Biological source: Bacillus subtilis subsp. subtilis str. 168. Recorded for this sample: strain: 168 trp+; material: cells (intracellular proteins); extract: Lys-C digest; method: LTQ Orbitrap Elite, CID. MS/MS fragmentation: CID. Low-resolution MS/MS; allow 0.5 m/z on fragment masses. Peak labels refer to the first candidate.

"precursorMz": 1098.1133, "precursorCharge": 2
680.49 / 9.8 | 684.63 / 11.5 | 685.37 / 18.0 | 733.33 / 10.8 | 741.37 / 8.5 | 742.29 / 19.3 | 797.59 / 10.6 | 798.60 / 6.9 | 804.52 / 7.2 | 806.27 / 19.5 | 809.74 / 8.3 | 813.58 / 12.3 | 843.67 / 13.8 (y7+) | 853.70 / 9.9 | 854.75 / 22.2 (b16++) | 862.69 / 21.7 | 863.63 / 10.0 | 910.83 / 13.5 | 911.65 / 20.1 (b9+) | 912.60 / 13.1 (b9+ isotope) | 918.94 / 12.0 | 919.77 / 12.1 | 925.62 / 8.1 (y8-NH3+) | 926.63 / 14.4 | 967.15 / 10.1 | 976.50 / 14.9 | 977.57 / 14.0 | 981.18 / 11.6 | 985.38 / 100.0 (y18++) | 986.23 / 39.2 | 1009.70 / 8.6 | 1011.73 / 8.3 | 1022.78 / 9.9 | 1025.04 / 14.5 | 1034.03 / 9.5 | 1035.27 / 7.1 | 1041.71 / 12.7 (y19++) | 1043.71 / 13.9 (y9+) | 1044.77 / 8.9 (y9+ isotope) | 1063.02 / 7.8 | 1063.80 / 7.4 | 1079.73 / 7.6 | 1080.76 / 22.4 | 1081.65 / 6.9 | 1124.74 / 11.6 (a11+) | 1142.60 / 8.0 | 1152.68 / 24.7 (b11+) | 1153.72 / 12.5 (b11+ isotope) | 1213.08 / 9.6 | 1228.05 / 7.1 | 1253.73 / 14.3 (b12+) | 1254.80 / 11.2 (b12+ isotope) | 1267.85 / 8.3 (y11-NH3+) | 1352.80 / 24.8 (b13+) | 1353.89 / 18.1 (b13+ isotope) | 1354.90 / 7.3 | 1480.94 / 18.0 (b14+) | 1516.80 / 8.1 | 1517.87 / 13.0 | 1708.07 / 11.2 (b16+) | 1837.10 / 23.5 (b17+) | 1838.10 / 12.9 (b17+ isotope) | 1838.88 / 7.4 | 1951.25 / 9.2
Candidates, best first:
- LLPGRMGGEQITVQNLEIVK [very strong]
PTMs: none
Precursor error: -1.1 ppm
Explained intensity: 44%
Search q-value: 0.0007
Precursor neutral mass: 2194.212 Da
Order not shown by the fragments: P3-E9, Q10-I11, N15-L16, I18-K20